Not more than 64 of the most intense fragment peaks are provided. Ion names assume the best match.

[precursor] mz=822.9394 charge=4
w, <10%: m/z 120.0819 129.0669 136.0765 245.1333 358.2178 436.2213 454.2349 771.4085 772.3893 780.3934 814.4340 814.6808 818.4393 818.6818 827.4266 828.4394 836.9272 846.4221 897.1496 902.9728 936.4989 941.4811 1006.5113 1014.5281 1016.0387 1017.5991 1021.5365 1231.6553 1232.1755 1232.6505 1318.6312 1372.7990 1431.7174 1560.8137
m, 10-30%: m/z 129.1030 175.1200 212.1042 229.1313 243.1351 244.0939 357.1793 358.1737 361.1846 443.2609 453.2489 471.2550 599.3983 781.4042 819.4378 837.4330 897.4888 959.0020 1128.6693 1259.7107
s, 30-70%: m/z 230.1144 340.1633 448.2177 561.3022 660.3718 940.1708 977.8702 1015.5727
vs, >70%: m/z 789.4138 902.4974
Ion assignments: 175.1200 y1; 361.1846 y3; 448.2177 y4; 561.3022 y5; 660.3718 y6; 789.4138 y7; 902.4974 y8; 1128.6693 y10; 1259.7107 y11; 1372.7990 y12; 1231.6553 y21++; 897.1496 y23+++; 940.1708 y24+++; 129.0669 b2; 230.1144 b3; 358.1737 b4; 471.2550 b5; 827.4266 b8; 771.4085 y7-H2O; 772.3893 y7-NH3; 212.1042 b3-H2O; 340.1633 b4-H2O; 453.2489 b5-H2O; 454.2349 b5-NH3; 1006.5113 b18-H2O++; 443.2609 a5; 818.4393 prec-H2O++++; 818.6818 prec-NH3++++; 243.1351 internal-IE; 244.0939 internal-EN; 245.1333 internal-LM; 357.1793 internal-IEN; 358.2178 internal-LML; 120.0819 Imm-F; 897.4888 y23+++ M+1
Candidate sequences:
1. AGTQIENIEEDFRDGLKLMLLLEVISGER, 70%
2. AGTQIENIEEDFRN(+0.98)GLKLMLLLEVISGER, 20%
More than one peptide fits the precursor and some of the fragments.

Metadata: Source species: Homo sapiens. Protein digestion was performed with trypsin. Peptide fragmentation: HCD.